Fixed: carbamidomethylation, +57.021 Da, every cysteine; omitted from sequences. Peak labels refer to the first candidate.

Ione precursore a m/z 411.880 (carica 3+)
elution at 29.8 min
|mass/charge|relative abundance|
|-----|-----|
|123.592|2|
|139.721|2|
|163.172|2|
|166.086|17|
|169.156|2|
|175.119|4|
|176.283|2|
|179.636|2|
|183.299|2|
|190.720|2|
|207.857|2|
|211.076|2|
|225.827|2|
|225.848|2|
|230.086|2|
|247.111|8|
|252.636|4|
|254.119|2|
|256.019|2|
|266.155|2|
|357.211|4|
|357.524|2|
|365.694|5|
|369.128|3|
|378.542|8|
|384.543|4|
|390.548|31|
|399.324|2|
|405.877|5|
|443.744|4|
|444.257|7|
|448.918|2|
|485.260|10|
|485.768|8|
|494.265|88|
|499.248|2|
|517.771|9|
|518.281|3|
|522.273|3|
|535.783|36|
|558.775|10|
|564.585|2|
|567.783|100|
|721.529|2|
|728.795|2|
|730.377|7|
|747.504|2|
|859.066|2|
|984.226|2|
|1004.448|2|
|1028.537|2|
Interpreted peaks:
* 175.12 = y1
* 247.11 = b2
* 252.64 = b4++
* 365.69 = y5++
* 390.55 = precursor-CH4SO+++
* 405.88 = precursor-H2O+++
* 443.74 = y6++
* 485.26 = y7-H2O++
* 494.27 = y7++
* 535.78 = y8-CH4SO++
* 558.78 = y8-H2O++
* 567.78 = y8++
* 730.38 = y5
Likeliest peptide: VM[Oxidation]TRPK[Succinyl]TER
ID confidence: confident
Close rivals: none in contention
PTMs: oxidation on M2 and succinylation on K6
Stretches of unproven order: P5-E8

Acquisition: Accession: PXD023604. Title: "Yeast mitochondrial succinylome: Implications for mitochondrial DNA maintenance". Sample source (organism): Saccharomyces cerevisiae. Mitoplast proteins acetone-precipitated, reduced, alkylated, trypsin-digested, oxidised with H2O2, C18 SPE; 5% kept for protein background, 95% enriched with anti-succinyllysine antibody resin; LC-MS/MS on LTQ Orbitrap Elite. Conditions of this sample: material: mitochondria (mitoplasts); genotype: wild type; extract: anti-succinyllysine enrichment. Protein digestion was performed with trypsin. The peptide ions were fragmented by HCD; the mass spectrometer was LTQ Orbitrap Elite.